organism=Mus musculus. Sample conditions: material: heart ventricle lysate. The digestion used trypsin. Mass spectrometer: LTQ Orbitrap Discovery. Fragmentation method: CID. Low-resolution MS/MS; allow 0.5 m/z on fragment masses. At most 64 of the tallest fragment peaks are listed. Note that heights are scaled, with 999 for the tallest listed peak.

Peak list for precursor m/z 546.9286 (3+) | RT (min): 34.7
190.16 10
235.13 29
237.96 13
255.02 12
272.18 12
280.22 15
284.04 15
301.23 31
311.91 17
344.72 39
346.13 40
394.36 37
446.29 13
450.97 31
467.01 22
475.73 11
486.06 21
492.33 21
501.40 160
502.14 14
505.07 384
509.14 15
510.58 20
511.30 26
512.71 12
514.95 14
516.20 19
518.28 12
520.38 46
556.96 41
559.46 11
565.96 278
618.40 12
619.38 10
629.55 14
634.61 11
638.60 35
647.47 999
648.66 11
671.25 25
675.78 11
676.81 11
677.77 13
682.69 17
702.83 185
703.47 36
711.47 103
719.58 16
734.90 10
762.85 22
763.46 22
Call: [Carbamidomethyl]-C[Carbamidomethyl]QYETLVENNRR (fairly high, 90%)
Modified residues: carbamidomethylation on the N-terminus and carbamidomethylation on C1; Precursor error: +3.6 ppm; Explained intensity: 63%; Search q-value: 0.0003; Precursor neutral mass: 1637.764 Da; Stretches of unproven order: E8-R12
Explained peaks: y5^2 = 344.72, b2 = 346.13, y6^2 = 394.36, y7^2 = 450.97, y8^2 = 501.40, y9^2 = 565.96, y10^2 = 647.47, y5-NH3 = 671.25, y11-NH3^2 or y11-H2O^2 = 702.83, y11^2 = 711.47